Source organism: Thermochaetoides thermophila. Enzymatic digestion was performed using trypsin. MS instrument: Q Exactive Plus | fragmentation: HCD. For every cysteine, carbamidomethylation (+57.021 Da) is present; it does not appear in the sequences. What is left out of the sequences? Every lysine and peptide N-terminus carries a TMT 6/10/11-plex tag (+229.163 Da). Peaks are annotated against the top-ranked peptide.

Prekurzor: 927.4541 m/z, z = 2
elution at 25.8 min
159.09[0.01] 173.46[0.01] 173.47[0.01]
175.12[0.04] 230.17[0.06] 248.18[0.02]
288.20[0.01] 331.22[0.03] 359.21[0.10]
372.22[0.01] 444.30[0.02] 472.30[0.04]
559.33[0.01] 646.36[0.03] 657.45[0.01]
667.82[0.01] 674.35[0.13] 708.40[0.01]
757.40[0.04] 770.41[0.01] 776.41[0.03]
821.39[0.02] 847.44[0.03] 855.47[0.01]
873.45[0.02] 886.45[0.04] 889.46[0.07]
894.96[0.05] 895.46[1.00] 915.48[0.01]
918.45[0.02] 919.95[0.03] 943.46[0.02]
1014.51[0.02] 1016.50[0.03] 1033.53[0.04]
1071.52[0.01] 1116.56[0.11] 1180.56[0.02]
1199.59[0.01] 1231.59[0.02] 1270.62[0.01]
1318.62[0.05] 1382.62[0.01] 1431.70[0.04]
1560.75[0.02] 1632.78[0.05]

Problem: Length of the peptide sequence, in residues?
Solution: 14 residues in total.

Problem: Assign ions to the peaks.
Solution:
y1	175.12
y2	288.20
y7	776.41
y8	847.44
y9	1033.53
y10	1180.56
y12	1382.62
b1	359.21
b2	472.30
b3	559.33
b4	674.35
b5	821.39
y3-NH3	372.22
y9-NH3	1016.50
y10-CH4SO	1116.56
y11-CH4SO	1231.59
y12-CH4SO	1318.62
y13-CH4SO	1431.70
b6-CH4SO	943.46
b7-CH4SO	1014.51
b8-CH4SO	1071.52
b9-CH4SO	1199.59
b10-CH4SO	1270.62
a1	331.22
a2	444.30
a4	646.36
p-CH4SO(2+)	895.46
p-H2O(2+)	918.45
imm(W)	159.09
tag ion	230.17

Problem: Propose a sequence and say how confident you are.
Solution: EISDM[Oxidation]WAGQAMTLR [0.99]

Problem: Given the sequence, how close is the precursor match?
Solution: Calculated m/z: 927.4580; error: -4.2 ppm.

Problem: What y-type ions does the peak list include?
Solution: y1, y2, y7, y8, y9, y10 and y12.

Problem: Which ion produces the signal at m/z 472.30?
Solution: Ion: b2. m/z: 472.30. Corresponds to the first 2 residues (EI), charge 1+.